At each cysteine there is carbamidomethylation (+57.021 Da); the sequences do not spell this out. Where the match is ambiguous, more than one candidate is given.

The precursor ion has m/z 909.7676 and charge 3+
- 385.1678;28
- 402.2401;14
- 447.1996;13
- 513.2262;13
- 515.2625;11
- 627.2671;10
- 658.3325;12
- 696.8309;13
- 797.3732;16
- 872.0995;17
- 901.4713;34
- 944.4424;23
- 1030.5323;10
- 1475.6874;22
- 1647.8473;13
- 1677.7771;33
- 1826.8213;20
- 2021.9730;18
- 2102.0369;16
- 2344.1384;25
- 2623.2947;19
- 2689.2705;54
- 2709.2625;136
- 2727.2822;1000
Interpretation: DPATGANGLFGEFLTNAQGEDVVAGVR plus a sodium ion in place of a proton (+21.982 Da), site not determined
Confidence: 0.40
Could also be: none found
Fragment ions: 385.1678 b4, 402.2401 y4, 513.2262 b6, 515.2625 y10++, 627.2671 b7, 658.3325 y13++, 797.3732 b9, 901.4713 y9, 944.4424 b10, 1826.8213 b18, 2727.2822 precursor

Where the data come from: Proteins were cut into peptides with trypsin.